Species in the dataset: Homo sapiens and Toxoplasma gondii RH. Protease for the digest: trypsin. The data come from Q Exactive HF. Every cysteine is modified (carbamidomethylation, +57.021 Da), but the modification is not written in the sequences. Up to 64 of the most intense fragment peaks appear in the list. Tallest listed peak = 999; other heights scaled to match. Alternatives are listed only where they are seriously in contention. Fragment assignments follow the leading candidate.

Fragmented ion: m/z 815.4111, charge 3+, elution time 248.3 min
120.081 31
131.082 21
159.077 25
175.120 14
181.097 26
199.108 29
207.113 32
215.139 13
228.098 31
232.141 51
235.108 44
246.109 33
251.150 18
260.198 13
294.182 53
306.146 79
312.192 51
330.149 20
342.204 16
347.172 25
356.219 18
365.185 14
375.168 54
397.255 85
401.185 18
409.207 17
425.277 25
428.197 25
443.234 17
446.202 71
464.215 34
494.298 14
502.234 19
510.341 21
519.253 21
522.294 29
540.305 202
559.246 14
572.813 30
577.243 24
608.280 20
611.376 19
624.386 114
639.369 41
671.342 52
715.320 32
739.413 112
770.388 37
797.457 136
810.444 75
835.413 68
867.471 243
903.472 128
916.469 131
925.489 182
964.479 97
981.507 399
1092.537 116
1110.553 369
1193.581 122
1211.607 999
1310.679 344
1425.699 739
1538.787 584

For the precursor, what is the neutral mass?
It comes to 2443.211 Da, via (m/z − 1.00728) × 3.

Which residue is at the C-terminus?
Lysine, i.e. K.

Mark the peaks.
y2 +LK at 260.198 | y3 +H at 397.255 | y4 +I at 510.341 | y5 +N at 624.386 | y6 +D at 739.413 | y7 +A at 810.444 | y8 +G at 867.471 | y9 +N at 981.507 | y10 +E at 1110.553 | y11 +T at 1211.607 | y12 +V at 1310.679 | y13 +D at 1425.699 | y14 +L at 1538.787 | y17^2 +PTI at 925.489 | b2 +SA at 159.077 | b3 +S at 246.109 | b5 +FA at 464.215 | y9-17 at 964.479 | y10-18 at 1092.537 | y11-18 at 1193.581 | b3-18 at 228.098 | b4-18 at 375.168 | b5-18 at 446.202 | b6-18 at 577.243 | a2 at 131.082 | internal PT-18 at 181.097 | internal PT at 199.108 | internal SF-28 at 207.113 | internal TI at 215.139 | internal SF at 235.108 | internal IH at 251.150 | internal PTI-18 at 294.182 | internal ASF at 306.146 | internal PTI at 312.192 | internal MPT at 330.149 | internal ILD at 342.204 | internal AMPT at 401.185 | internal PTIL at 425.277 | internal MPTI at 443.234 | internal PTILD at 540.305 | internal PTILDV at 639.369 | imm(F) at 120.081

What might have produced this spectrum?
SASFAMPTILDVTENGADNIHLK
Estimated probability: 0.99

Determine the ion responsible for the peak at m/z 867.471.
It is y8 at m/z 867.471: the last 8 residues (GADNIHLK), charge 1+.

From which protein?
Transporter (BN1205_086940, A0A0F7URT5, Toxoplasma gondii), residues 244 to 266 (not unique: other genes encoding it, 1).

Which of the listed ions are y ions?
y2, y3, y4, y5, y6, y7, y8, y9, y10, y11, y12, y13, y14 and y17.

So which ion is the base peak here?
The peak at m/z 1211.607 belongs to y11, i.e. the last 11 residues (TENGADNIHLK), charge 1+.